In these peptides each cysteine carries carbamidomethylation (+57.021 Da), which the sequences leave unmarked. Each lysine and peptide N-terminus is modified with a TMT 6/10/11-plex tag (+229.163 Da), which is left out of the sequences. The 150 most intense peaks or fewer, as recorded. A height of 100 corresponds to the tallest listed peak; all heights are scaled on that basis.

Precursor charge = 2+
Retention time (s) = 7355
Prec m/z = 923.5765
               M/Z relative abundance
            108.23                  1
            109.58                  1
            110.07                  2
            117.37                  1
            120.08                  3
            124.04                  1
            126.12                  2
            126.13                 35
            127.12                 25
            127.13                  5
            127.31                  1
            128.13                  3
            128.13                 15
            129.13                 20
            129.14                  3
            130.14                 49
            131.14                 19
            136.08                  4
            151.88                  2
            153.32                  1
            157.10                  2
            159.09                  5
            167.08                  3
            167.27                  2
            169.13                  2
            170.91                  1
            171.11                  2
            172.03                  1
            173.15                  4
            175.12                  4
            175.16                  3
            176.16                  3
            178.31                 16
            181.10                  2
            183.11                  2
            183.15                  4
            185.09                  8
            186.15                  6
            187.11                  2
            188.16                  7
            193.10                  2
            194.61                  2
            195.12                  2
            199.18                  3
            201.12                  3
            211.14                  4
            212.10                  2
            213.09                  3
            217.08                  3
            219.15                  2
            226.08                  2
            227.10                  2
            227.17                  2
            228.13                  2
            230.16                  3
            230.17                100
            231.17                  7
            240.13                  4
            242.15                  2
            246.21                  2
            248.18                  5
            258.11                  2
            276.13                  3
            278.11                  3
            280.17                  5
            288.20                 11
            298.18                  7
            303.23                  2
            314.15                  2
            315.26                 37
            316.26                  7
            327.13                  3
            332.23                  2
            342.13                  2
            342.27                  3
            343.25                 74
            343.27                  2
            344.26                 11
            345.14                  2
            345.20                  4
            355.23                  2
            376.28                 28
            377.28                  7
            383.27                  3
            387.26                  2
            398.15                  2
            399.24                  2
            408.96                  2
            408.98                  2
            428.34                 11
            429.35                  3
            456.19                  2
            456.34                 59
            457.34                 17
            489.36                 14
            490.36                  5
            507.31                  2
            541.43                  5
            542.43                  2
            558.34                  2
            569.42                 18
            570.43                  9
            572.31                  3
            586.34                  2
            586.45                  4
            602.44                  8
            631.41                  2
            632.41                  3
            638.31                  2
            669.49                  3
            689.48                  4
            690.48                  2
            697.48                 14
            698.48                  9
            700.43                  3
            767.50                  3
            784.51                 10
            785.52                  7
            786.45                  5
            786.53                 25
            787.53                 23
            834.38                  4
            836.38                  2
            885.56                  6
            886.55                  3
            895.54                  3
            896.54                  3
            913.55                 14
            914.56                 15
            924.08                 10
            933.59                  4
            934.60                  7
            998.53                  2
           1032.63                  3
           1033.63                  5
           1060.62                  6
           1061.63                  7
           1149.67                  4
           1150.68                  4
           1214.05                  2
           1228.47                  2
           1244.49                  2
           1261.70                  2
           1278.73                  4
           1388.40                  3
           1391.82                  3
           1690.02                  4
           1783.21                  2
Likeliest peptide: LLIQSEFPSLLK
Match confidence: very high, 99%
Not ruled out: none close
Chemical formula: C82[13C]8H150N16[15N]2O22
Calculated mass: 1845.1381 Da
Mass error: +0.2 ppm
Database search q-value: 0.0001
Source protein: Protein S100-G (S100g, P97816)
Residues the ladder does not order: none
Explained peaks:
376.28: y1 +K
489.36: y2 +L
602.44: y3 +L
689.48: y4 +S
786.53: y5 +P
933.59: y6 +F
1149.67: y8 +SE
343.25: b1 +L
456.34: b2 +L
569.42: b3 +I
697.48: b4 +Q
784.51: b5 +S
913.55: b6 +E
1060.62: b7 +F
895.54: b6-H2O
315.26: a1
428.34: a2
541.43: a3
669.49: a4
885.56: a6
1032.63: a7
157.10: internal PS-CO
167.08: internal PS-H2O
183.11: internal SL-H2O
185.09: internal PS
199.18: internal LI-CO
201.12: internal SL
217.08: internal SE
227.17: internal LI
242.15: internal IQ
280.17: internal PSL-H2O
298.18: internal PSL
327.13: internal QSE-H2O
345.14: internal QSE
355.23: internal LIQ
120.08: immonium F
230.17: intact tag
126.12: reporter ion
126.13: reporter ion
127.12: reporter ion
127.13: reporter ion
128.13: reporter ion
128.13: reporter ion
129.13: reporter ion
129.14: reporter ion
130.14: reporter ion
131.14: reporter ion
231.17: intact tag isotope
316.26: a1 isotope
344.26: b1 isotope
377.28: y1 isotope
429.35: a2 isotope
457.34: b2 isotope
490.36: y2 isotope
542.43: a3 isotope
570.43: b3 isotope
690.48: y4 isotope
698.48: b4 isotope
785.52: b5 isotope
787.53: y5 isotope
886.55: a6 isotope
896.54: b6-H2O isotope
914.56: b6 isotope
1061.63: b7 isotope
1150.68: y8 isotope

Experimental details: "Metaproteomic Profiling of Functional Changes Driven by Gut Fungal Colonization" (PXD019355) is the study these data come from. Taxonomy: Mus musculus. Recorded for this sample: material: jejunal tissue. Protease for the digest: trypsin. Setup: Orbitrap Fusion Lumos, HCD.